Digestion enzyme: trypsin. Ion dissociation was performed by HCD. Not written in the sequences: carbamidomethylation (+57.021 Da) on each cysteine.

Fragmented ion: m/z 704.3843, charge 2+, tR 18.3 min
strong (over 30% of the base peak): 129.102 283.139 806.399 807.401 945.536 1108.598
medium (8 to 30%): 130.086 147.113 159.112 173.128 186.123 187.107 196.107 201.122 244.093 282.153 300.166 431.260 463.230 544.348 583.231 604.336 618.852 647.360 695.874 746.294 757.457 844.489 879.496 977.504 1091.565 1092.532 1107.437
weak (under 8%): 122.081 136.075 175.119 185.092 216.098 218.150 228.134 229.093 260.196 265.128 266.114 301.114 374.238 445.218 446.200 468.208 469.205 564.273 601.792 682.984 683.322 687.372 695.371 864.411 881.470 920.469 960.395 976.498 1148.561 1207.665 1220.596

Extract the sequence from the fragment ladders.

The precursor, m/z 704.3843 with charge state 2+, has neutral mass 1406.754 Da.

y ions in order from the C-terminus, measured from water plus a proton (19.018):
y1 147.113: +128.095 = K
y2 260.196: +113.083 = L/I
y3 374.238: +114.042 = N
y4 431.260: +57.022 = G
y5 544.348: +113.088 = L/I
y7 757.457: +213.109 = a gap (could be G + R, or N + V, in either order)
y8 844.489: +87.032 = S
y9 945.536: +101.047 = T
y10 1108.598: +163.062 = Y
Last y -> MH+ (whole peptide): 299.16 = a gap (could be L/I + W, in either order)

Series: b; read from: N-terminus; start: a proton (1.007):
b 300.166: +299.159 = a gap (could be L/I + W, in either order)
b 463.230: +163.064 = Y
b 564.273: +101.043 = T
b 864.411: +300.138 = a gap (could be H + Y, or N + W, in either order)
b 977.504: +113.093 = L/I
b 1148.561: +171.057 = a gap (could be G + N, in either order)
What is left from the last b ion to MH+ less water: 241.19 = a gap (could be K + L/I, in either order)

Putting the steps together: [299.159 Da]YTS[213.109 Da]LGNLK. This is not a full sequence. Each L may be isoleucine.

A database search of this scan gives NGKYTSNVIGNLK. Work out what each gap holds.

NGK weighs 299.159, for the gap of 299.159.
NV weighs 213.111, for the gap of 213.109.
Its calculated mass is 1406.752 Da, and the precursor gives 1406.754.

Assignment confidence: very strong, 99%
Fragment annotation: 147.113 = y1; 260.196 = y2; 374.238 = y3; 431.260 = y4; 544.348 = y5; 757.457 = y7; 844.489 = y8; 945.536 = y9; 1108.598 = y10; 618.852 = y11^2; 647.360 = y12^2; 300.166 = b3; 463.230 = b4; 564.273 = b5; 864.411 = b8; 977.504 = b9; 1148.561 = b11; 129.102 = y1-H2O; 130.086 = y1-NH3; 1091.565 = y10-NH3; 282.153 = b3-H2O; 283.139 = b3-NH3; 445.218 = b4-H2O; 446.200 = b4-NH3; 695.371 = precursor-H2O^2; 695.874 = precursor-NH3^2; 186.123 = int GK; 228.134 = int NL; 136.075 = immonium Y